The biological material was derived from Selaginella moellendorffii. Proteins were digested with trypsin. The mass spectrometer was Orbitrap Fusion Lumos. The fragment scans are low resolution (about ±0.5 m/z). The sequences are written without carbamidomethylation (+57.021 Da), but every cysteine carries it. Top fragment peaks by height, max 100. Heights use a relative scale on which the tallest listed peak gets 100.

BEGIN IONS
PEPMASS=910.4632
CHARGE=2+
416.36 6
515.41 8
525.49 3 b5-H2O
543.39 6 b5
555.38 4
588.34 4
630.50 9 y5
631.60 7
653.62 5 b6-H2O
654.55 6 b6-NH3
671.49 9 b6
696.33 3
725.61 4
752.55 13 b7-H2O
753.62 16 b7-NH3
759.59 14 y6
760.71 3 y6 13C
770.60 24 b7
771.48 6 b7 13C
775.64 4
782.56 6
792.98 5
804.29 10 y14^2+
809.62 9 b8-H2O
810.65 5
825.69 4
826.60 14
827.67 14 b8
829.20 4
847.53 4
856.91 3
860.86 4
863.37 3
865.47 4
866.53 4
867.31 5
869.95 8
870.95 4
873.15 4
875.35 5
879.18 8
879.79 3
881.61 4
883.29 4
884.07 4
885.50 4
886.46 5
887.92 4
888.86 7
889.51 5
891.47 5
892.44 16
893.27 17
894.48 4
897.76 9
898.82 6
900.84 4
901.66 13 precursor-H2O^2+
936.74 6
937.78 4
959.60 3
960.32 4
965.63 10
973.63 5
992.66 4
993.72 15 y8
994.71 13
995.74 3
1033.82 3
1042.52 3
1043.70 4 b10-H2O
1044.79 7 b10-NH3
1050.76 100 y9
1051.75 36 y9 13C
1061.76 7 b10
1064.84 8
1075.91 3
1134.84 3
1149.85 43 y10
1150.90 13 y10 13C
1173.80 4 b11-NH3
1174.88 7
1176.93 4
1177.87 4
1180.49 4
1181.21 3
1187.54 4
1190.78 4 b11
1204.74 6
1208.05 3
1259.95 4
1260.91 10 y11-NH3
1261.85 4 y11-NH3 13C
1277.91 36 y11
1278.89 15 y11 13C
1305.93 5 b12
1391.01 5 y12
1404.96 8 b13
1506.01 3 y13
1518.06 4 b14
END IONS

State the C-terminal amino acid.
R = arginine.

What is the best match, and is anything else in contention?
VNTDIQVGSFEDVLQR (99%)